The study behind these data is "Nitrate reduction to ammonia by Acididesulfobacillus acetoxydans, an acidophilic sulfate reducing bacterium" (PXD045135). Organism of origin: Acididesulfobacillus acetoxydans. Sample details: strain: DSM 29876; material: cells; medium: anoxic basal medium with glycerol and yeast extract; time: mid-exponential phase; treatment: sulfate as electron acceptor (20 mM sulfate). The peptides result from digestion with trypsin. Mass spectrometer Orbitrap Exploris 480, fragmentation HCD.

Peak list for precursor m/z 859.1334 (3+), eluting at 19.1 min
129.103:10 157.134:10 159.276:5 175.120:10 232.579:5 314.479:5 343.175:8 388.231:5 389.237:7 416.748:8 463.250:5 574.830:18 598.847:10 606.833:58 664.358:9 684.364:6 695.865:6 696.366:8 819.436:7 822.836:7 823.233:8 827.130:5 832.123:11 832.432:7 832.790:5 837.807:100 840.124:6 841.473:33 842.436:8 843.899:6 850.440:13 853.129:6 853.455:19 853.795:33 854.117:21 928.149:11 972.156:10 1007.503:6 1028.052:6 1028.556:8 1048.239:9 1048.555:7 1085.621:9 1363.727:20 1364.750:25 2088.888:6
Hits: {"ARDLVEKPLPEDAPPDRLAIM(+15.99)GR": "weak, 60%"}
Neutral mass: 2574.378 Da
Ions assigned: y1 at 175.120, y7^2 at 416.748, y11^2 at 606.833, b3 at 343.175, b6 at 684.364, b12 at 1363.727, y11-CH4SO^2 at 574.830, precursor-H2O^3 at 853.129, precursor-NH3^3 at 853.455, precursor-NH3^3 M+1 at 853.795